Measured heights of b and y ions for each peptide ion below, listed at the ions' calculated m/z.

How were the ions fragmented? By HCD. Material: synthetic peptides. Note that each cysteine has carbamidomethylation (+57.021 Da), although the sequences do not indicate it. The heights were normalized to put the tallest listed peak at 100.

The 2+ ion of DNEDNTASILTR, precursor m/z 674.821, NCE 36
175.119	37	y1
230.077	81	b2
276.167	38	y2
359.120	17	b3
389.251	61	y3
474.147	5	b4
502.335	29	y4
589.367	100	y5
660.404	99	y6
689.237	3	b6
761.452	60	y7
875.495	66	y8
990.521	73	y9
1119.564	29	y10

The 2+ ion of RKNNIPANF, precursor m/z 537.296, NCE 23
166.086	15	y1
280.129	20	y2
285.203	1	b2
313.690	1	b5++
351.166	3	y3
362.217	5	b6++
397.735	10	b7++
399.246	1	b3
448.219	86	y4
454.757	53	b8++
513.289	3	b4
561.303	2	y5
626.373	100	b5
723.426	3	b6
794.463	24	b7
908.506	4	b8

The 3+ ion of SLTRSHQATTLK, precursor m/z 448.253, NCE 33
147.113	79	y1
201.123	20	b2
231.650	1	y4++
260.197	32	y2
341.685	19	b6++
361.245	19	y3
399.727	2	y7++
405.714	100	b7++
441.233	67	b8++
443.243	5	y8++
458.272	10	b4
462.292	20	y4
491.757	24	b9++
521.294	6	y9++
533.329	27	y5
542.281	11	b10++
545.304	16	b5
571.817	90	y10++
628.359	17	y11++
661.388	17	y6
682.363	88	b6
798.447	1	y7
810.422	10	b7
881.459	6	b8
885.479	3	y8
982.506	2	b9
1083.554	2	b10

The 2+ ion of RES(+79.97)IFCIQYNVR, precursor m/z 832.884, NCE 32
175.119	100	y1
274.187	11	y2
286.151	78	b2
388.230	16	y3
551.294	25	y4
679.352	34	y5
713.302	21	b5
792.436	29	y6
873.332	12	b6
952.467	51	y7
986.417	22	b7
1099.535	85	y8
1114.475	17	b8
1212.619	83	y9
1490.650	8	b11

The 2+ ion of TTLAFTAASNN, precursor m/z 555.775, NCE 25
133.061	100	y1
203.103	38	b2
247.104	53	y2
316.187	24	b3
334.136	65	y3
387.224	53	b4
405.173	44	y4
476.210	34	y5
534.292	27	b5
577.258	54	y6
635.340	8	b6
724.326	23	y7
777.414	20	b8
795.363	11	y8
864.446	8	b9
908.447	12	y9

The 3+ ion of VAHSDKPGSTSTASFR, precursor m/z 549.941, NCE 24
171.113	10	b2
308.172	34	b3
395.204	3	b4
409.219	7	y3
440.220	7	b9++
480.257	10	y4
490.743	7	b10++
505.749	14	y10++
534.259	7	b11++
569.796	7	y11++
581.304	10	y5
584.783	3	b12++
627.310	17	y12++
638.326	3	b6
668.336	14	y6
670.826	100	y13++
739.355	48	y14++
769.384	7	y7
774.874	7	y15++
1010.490	10	y10

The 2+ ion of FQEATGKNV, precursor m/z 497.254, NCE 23
118.086	4	y1
232.129	10	y2
276.134	85	b2
360.224	3	y3
381.693	1	b7++
405.177	23	b3
417.246	15	y4
423.719	11	y8++
438.714	11	b8++
476.214	10	b4
518.293	23	y5
577.262	5	b5
589.330	31	y6
634.283	2	b6
718.373	100	y7
762.378	9	b7
846.432	4	y8
876.421	6	b8

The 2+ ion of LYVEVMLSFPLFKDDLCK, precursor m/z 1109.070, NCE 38
147.113	7	y1
277.155	100	b2
307.143	26	y2
376.223	39	b3
420.228	11	y3
505.266	45	b4
535.254	15	y4
568.294	1	y9++
604.334	12	b5
650.281	22	y5
735.375	7	b6
778.376	27	y6
925.445	30	y7
1038.529	6	y8
1135.582	52	y9
1282.650	12	y10
1369.682	13	y11
1482.766	6	y12

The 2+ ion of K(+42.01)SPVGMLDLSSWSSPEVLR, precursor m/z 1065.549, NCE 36
175.119	34	y1
258.145	44	b2
288.203	8	y2
355.198	28	b3
387.271	17	y3
454.266	8	b4
511.287	6	b5
672.337	9	b12++
700.399	31	y6
787.431	45	y7
973.510	37	y8
1060.542	54	y9
1147.574	100	y10
1260.658	86	y11
1375.685	71	y12
1488.769	56	y13
1619.810	16	y14
1676.831	58	y15

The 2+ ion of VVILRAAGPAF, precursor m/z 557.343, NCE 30
166.086	29	y1
199.144	57	b2
237.123	2	y2
312.228	10	b3
334.176	15	y3
390.758	4	b8++
391.198	15	y4
439.285	3	b9++
458.274	4	y9++
462.235	2	y5
533.272	2	y6
581.413	6	b5
652.450	5	b6
689.373	17	y7
723.488	28	b7
780.509	43	b8
802.457	35	y8
915.541	100	y9
948.599	25	b10
1014.609	8	y10

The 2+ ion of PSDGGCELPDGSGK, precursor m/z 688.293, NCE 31
147.113	5	y1
185.092	19	b2
204.134	11	y2
291.166	5	y3
300.119	16	b3
348.188	29	y4
357.140	8	b4
414.162	5	b5
463.215	6	y5
560.267	100	y6
574.193	6	b6
639.767	4	y13++
673.352	19	y7
703.235	15	b7
802.394	13	y8
816.319	24	b8
962.425	10	y9
1019.446	11	y10
1028.399	9	b10
1076.468	21	y11
1085.420	1	b11
1172.452	1	b12
1191.495	29	y12
1229.474	1	b13
1278.527	27	y13

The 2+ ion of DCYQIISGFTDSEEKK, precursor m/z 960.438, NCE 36
147.113	3	y1
275.208	12	y2
276.065	100	b2
404.250	8	y3
439.128	28	b3
533.293	5	y4
567.187	31	b4
620.325	25	y5
680.271	15	b5
735.352	6	y6
836.400	11	y7
983.468	6	y8
1040.490	20	y9
1127.521	46	y10
1240.606	34	y11
1353.690	11	y12

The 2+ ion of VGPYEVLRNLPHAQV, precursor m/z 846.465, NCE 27
454.241	9	y4
551.294	91	y5
688.378	73	b12++
723.896	73	b13++
768.420	27	y13++
787.926	100	b14++
796.931	45	y14++
934.522	9	y8
1028.552	9	b9
1047.606	9	y9
1141.636	100	b10
1146.674	9	y10